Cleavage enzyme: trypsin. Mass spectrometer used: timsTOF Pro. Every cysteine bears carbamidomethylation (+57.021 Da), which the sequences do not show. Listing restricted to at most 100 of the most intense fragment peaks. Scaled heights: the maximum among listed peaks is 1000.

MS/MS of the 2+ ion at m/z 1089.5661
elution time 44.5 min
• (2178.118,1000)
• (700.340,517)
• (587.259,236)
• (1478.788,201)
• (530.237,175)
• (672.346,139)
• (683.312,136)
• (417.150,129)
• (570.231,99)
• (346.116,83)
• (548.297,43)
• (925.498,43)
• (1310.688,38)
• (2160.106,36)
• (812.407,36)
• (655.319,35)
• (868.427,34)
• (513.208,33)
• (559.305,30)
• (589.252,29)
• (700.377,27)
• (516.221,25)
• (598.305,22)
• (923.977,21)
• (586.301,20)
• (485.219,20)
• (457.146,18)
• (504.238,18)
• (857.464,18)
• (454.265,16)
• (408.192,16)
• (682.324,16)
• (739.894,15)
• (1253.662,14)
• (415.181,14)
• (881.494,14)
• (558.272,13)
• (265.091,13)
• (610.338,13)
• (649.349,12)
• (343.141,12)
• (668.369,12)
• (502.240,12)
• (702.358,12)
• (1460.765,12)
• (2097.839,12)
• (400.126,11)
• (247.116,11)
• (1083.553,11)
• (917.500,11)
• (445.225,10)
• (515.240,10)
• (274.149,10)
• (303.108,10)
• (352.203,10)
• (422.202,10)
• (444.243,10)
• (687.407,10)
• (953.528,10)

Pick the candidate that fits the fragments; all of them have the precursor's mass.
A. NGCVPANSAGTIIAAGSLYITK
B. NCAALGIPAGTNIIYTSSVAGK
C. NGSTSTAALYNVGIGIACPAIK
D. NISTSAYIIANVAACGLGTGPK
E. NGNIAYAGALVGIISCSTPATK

Candidate B. Per candidate, the matched b and y ions number 0 for A, 15 for B, 0 for C, 0 for D and 0 for E.

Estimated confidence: 99%
Labelled peaks: {"CAA internal": 303.108, "b3": 346.116, "b4-NH3": 400.126, "b4": 417.150, "y5-NH3": 444.243, "a5": 502.240, "b5-NH3": 513.208, "b5": 530.237, "y6": 548.297, "b6-NH3": 570.231, "b6": 587.259, "y7": 649.349, "a7": 672.346, "b7-H2O": 682.324, "b7-NH3": 683.312, "b7": 700.340, "y15^2": 739.894, "y8": 812.407, "b9": 868.427, "y18^2": 881.494, "y9": 925.498, "y12": 1253.662, "y13": 1310.688, "y15-H2O": 1460.765, "y15": 1478.788, "precursor": 2178.118}